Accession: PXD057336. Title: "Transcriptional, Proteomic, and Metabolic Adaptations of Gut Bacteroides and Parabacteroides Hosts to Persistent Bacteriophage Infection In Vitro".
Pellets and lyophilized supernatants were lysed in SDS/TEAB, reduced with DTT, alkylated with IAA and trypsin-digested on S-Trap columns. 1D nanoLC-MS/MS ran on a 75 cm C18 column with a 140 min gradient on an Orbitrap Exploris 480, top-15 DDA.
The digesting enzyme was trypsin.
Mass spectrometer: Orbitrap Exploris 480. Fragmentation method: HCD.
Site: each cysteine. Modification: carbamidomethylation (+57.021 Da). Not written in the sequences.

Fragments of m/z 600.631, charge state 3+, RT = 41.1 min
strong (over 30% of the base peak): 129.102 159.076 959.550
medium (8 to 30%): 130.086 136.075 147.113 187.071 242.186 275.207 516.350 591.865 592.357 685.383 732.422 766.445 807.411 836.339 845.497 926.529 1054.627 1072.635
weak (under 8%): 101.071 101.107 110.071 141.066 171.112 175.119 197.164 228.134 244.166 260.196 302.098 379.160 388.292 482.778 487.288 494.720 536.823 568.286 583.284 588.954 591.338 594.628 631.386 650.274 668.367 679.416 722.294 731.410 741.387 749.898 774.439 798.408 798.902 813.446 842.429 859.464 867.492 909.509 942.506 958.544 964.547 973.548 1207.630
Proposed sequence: DADYKENPTSYQIKK
Posterior probability: 0.99
Not ruled out: -
Modifications: none | Elemental formula: C79H122N20O28 | Calculated monoisotopic mass: 1798.8737 Da | Matched intensity: 61% | Backbone bonds with an ion: 13 of 14 | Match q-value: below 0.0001 | Order not shown by the fragments: D1-A2
Fragment ions:
- 101.071: immonium Q
- 101.107: immonium K
- 129.102: y(1)-H2O+
- 130.086: y(1)-NH3+
- 136.075: immonium Y
- 147.113: y(1)+
- 159.076: a(2)+
- 187.071: b(2)+
- 242.186: IK internal
- 275.207: y(2)+
- 302.098: b(3)+
- 379.160: SYQ internal
- 388.292: y(3)+
- 482.778: y(8)++
- 516.350: y(4)+
- 594.628: parent-H2O+++
- 668.367: y(11)++
- 679.416: y(5)+
- 722.294: b(6)+
- 741.387: y(12)-NH3++
- 749.898: y(12)++
- 766.445: y(6)+
- 798.408: y(13)-H2O++
- 798.902: y(13)-NH3++
- 807.411: y(13)++
- 836.339: b(7)+
- 867.492: y(7)+
- 964.547: y(8)+
- 1207.630: y(10)+